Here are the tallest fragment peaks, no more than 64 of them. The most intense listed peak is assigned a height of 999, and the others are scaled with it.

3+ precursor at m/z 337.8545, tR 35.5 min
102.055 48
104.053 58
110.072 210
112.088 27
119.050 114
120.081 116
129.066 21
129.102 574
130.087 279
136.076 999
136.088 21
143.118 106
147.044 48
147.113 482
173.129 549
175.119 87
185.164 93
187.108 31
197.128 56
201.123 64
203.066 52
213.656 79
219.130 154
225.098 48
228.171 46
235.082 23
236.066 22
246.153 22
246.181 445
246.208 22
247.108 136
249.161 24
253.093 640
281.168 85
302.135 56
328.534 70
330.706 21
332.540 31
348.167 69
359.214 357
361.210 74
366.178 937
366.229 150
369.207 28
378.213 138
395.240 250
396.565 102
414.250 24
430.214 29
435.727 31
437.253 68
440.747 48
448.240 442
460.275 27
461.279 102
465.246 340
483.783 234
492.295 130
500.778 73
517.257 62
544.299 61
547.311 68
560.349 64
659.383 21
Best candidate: DHLVVSDVK (secure)
Calculated monoisotopic mass: 1010.5397 Da; Mass error: +2.0 ppm; Bonds covered: 7 of 8; Source protein: Neuronal cell adhesion molecule (Nrcam, Q810U4); Position in protein: 593-601; Observed mass: 1010.542 Da; Order not shown by the fragments: D1-H2
Fragment assignments:
102.055 48 unknown
104.053 58 unknown
110.072 210 immonium H
112.088 27 unknown
119.050 114 unknown
120.081 116 unknown
129.066 21 unknown
129.102 574 y1-18
130.087 279 y1-17
136.076 999 unknown
136.088 21 unknown
143.118 106 unknown
147.044 48 unknown
147.113 482 y1
173.129 549 unknown
175.119 87 unknown
185.164 93 unknown
187.108 31 internal VS
197.128 56 unknown
201.123 64 unknown
203.066 52 internal SD
213.656 79 unknown
219.130 154 unknown
225.098 48 a2
228.171 46 y2-18
235.082 23 b2-18
236.066 22 unknown
246.153 22 unknown
246.181 445 y2
246.208 22 unknown
247.108 136 unknown
249.161 24 unknown
253.093 640 b2
281.168 85 unknown
302.135 56 internal VSD
328.534 70 unknown
330.706 21 unknown
332.540 31 unknown
348.167 69 b3-18
359.214 357 unknown
361.210 74 y3
366.178 937 b3
366.229 150 unknown
369.207 28 unknown
378.213 138 unknown
395.240 250 unknown
396.565 102 unknown
414.250 24 unknown
430.214 29 unknown
435.727 31 unknown
437.253 68 a4
440.747 48 unknown
448.240 442 y4
460.275 27 unknown
461.279 102 unknown
465.246 340 b4
483.783 234 unknown
492.295 130 unknown
500.778 73 unknown
517.257 62 unknown
544.299 61 unknown
547.311 68 y5
560.349 64 unknown
659.383 21 unknown

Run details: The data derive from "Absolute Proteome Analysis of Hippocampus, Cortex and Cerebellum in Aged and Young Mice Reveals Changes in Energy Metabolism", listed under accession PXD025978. Source organism: Mus musculus. Conditions of this sample: strain: C57BL/10J; extract: SDS lysate, MED FASP LysC and trypsin digest. Proteolytic enzyme: trypsin. Instrument: Q Exactive HF; fragmentation: HCD.